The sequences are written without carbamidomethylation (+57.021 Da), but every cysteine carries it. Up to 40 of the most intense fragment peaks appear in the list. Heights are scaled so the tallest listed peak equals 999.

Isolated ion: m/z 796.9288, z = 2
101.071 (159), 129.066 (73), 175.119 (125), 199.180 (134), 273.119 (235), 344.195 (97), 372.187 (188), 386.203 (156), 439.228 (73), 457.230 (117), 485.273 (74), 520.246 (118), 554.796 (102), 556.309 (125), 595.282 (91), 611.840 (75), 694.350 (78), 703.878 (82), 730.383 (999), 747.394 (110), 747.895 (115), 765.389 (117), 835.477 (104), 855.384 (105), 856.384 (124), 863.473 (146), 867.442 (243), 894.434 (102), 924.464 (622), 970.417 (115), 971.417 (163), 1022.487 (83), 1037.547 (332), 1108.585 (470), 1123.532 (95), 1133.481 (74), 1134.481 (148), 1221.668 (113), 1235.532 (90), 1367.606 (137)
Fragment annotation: 175.119: y1 +R, 520.246: y6, 730.383: y8 +PL, 867.442: y9 +H, 924.464: y10 +G, 1037.547: y11 +L, 1108.585: y12 +A, 554.796: y12(2+), 1221.668: y13 +I, 703.878: y16(2+) +GGA, 747.394: y17(2+) +S, 372.187: b5, 485.273: b6 +I, 556.309: b7 +A, 863.473: b10 +LGH, 344.195: a5, 835.477: a10, 101.071: int(GA-CO), 129.066: int(GA), 273.119: int(SGGA), 747.895: y17(2+) isotope
Candidates:
1. VSGGAIALGHPLGGSGSR	99%
Mods: none
Theoretical neutral mass: 1591.8431 Da
Backbone bonds with an ion: 10 of 17
Neutral mass: 1591.843 Da

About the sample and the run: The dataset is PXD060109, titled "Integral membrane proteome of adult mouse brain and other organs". Organism(s): Mus musculus. Experimental condition: genotype: wild type; material: heart; extract: integral membrane fraction (carbonate-extracted); time: adult. Digestion enzyme: trypsin.